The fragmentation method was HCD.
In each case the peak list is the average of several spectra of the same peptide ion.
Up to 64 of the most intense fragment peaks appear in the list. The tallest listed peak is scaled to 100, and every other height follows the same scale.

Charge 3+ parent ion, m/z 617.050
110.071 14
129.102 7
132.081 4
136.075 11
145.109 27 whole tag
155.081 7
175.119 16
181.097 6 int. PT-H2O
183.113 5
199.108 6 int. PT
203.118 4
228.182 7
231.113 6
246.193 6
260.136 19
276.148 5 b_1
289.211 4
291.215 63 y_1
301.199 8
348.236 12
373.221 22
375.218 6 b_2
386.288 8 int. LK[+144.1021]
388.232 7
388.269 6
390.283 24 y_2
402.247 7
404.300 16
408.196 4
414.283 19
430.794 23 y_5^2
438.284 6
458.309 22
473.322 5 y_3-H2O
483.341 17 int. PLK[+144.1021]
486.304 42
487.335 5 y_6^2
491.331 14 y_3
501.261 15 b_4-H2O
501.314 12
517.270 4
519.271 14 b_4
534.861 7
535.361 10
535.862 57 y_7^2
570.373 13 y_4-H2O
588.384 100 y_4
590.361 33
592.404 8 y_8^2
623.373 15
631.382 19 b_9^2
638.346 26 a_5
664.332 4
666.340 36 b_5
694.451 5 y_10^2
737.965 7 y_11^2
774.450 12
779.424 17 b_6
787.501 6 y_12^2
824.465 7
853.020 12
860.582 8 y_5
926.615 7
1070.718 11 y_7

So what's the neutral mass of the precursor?
Taking the proton mass 1.00728 off the m/z and then multiplying by 3 gives 1848.128 Da.

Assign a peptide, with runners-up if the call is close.
[+144.1021]-MVSGFIPLK[+144.1021]PTVK[+144.1021] [confident]

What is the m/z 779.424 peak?
m/z 779.424 is assigned as b_6, that is, the first 6 residues (MVSGFI), charge 1+.

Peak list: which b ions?
b1, b2, b4, b5, b6 and b9.